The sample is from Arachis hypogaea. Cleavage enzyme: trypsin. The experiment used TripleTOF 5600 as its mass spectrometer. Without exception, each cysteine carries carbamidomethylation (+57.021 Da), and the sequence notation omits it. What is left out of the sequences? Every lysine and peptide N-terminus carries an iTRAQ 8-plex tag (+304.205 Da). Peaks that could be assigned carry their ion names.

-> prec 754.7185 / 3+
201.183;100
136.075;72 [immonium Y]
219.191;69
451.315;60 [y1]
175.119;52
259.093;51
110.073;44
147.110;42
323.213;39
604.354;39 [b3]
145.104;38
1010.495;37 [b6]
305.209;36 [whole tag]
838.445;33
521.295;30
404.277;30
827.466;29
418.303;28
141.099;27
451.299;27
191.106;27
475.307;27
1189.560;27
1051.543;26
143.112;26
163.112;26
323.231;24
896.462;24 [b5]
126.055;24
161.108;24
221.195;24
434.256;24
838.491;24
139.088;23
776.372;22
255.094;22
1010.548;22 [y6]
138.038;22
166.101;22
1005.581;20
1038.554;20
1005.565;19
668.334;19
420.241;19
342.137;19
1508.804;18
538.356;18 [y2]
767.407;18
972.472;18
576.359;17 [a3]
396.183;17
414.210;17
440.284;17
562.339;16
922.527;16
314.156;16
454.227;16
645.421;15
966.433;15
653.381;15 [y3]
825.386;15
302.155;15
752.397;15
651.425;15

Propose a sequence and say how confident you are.
GLEYENIEEDLN(deam)SK
Match probability: 85%
Next best: GLEYENIEEDLNSK picked at isotope +1 (10%)
A deamidated peptide is hard to tell from a heavier isotope of the unmodified one.

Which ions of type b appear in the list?
b3, b5 and b6.